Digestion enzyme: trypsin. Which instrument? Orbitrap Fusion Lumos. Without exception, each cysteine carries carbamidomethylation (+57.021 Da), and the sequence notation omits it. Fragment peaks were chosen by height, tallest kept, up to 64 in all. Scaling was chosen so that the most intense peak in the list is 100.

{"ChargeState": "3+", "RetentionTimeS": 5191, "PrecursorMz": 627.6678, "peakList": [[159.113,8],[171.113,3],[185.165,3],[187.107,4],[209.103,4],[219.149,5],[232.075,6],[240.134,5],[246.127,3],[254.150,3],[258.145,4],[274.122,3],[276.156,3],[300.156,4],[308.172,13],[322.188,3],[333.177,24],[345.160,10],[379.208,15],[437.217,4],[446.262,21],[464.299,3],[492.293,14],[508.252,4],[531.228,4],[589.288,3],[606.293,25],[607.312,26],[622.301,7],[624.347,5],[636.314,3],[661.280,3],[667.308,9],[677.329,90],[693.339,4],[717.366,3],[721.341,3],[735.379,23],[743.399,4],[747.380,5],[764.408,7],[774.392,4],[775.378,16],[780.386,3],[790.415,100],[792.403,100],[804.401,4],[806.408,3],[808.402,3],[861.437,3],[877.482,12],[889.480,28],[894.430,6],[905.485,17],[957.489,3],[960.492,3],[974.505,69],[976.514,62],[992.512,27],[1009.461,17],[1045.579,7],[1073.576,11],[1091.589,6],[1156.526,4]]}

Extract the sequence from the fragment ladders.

Neutral precursor mass: 1879.982 Da, from m/z 627.6678 at charge 3+.

The y ions, taken from the C-terminus, build up from water plus a proton (19.018):
y2 276.156: +257.138 = maybe E + K, or R + T; order not shown
y3 333.177: +57.021 = G
y4 446.262: +113.085 = L/I
y5 606.293: +160.031 = C(+57.02)
y6 677.329: +71.036 = A
y7 790.415: +113.086 = L/I
y8 889.480: +99.065 = V
y9 976.514: +87.034 = S
From the last y ion to the whole peptide (MH+): 904.47 = a stretch that the mass alone does not identify

b ions, from the N-terminus, starting at a proton (1.007):
b2 171.113: +170.106 = maybe A + V, or G + L/I; order not shown
b3 308.172: +137.059 = H
b4 379.208: +71.036 = A
b5 492.293: +113.085 = L/I
b7 735.379: +243.086 = maybe D + Q, or E + N, or G + W; order not shown
b8 792.403: +57.024 = G
b9 905.485: +113.082 = L/I
b10 992.512: +87.027 = S
b11 1091.589: +99.077 = V

Result: (170.106 Da)HAL(243.086 Da)GLSVLACLG(257.138 Da), incomplete where a mass is shown. Each L may be isoleucine.

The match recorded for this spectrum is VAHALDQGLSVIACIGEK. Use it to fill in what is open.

- VA: calculated 170.106, observed 170.106
- DQ: calculated 243.086, observed 243.086
- EK: calculated 257.138, observed 257.138
The peptide's calculated mass is 1879.983 Da.

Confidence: 99%
Peak assignments:
| m/z | ion |
|---|---|
| 159.113 | internal SV-CO |
| 171.113 | b2 |
| 187.107 | internal SV |
| 209.103 | internal AH |
| 232.075 | internal AC |
| 246.127 | internal CI-CO |
| 258.145 | y2-H2O |
| 274.122 | internal CI |
| 276.156 | y2 |
| 300.156 | internal ALD |
| 308.172 | b3 |
| 333.177 | y3 |
| 345.160 | internal IAC |
| 379.208 | b4 |
| 437.217 | internal HALD |
| 446.262 | y4 |
| 464.299 | a5 |
| 492.293 | b5 |
| 606.293 | y5 |
| 677.329 | y6 |
| 717.366 | b7-H2O |
| 735.379 | b7 |
| 764.408 | a8 |
| 774.392 | b8-H2O |
| 775.378 | b8-NH3 |
| 790.415 | y7 |
| 792.403 | b8 |
| 889.480 | y8 |
| 905.485 | b9 |
| 974.505 | b10-H2O |
| 976.514 | y9 |
| 992.512 | b10 |
| 1073.576 | b11-H2O |
| 1091.589 | b11 |
Likely co-fragmented peptide: VFDNLTDEFR (2+), giving y2 322.188, y5 667.308, y6 780.386, y7 894.430, y8 1009.461, y9 1156.526